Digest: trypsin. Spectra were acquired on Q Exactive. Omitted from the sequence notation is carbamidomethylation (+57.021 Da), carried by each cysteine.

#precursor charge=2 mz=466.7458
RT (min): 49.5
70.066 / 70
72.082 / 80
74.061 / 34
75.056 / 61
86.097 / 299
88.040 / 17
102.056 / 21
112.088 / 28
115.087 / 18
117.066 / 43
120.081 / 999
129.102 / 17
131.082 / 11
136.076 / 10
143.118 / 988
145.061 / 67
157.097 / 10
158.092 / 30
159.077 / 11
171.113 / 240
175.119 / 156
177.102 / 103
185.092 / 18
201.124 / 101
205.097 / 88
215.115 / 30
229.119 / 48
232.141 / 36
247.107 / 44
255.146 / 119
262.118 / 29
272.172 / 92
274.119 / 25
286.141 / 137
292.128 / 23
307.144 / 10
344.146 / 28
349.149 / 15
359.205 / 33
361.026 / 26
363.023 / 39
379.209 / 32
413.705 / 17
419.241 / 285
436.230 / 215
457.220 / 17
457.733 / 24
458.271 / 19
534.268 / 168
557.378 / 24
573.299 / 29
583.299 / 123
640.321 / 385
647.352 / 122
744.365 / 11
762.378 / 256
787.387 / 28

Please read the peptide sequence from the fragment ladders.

With m/z 466.7458 and charge 2+, the precursor has a neutral mass of 931.477 Da.

Here is the y series, read from the C-terminus and starting from water plus a proton (19.018):
y1 175.119: +156.101 = R
y2 272.172: +97.053 = P
y3 419.241: +147.069 = F
y4 534.268: +115.027 = D
y5 647.352: +113.084 = L/I
y6 762.378: +115.026 = D
Step from the final y ion to the whole peptide (MH+): 170.11 = a gap that may be A + V, or G + L/I (this step gives no order)

The b series goes from the N-terminus, and its starting value is a proton (1.007):
b2 171.113: +170.106 = a gap that may be A + V, or G + L/I (this step gives no order)
b3 286.141: +115.028 = D

That gives [170.106]DLDFPR; these steps do not settle the rest. L = Leu or Ile.

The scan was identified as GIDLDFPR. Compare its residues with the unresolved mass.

170.106 Da is GI, whose residues add up to 170.106.
Calculated mass 931.476 Da; observed 931.477 Da.

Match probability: 99%
Matched peaks: 70.066 is Imm-P | 86.097 is Imm-L/I | 88.040 is Imm-D | 112.088 is Imm-R-NH3 | 120.081 is Imm-F | 143.118 is a2+ | 158.092 is y1-NH3+ | 171.113 is b2+ | 175.119 is y1+ | 201.124 is int. ID-CO | 229.119 is int. ID | 255.146 is y2-NH3+ | 272.172 is y2+ | 286.141 is b3+ | 344.146 is int. DLD | 419.241 is y3+ | 534.268 is y4+ | 647.352 is y5+ | 744.365 is y6-H2O+ | 762.378 is y6+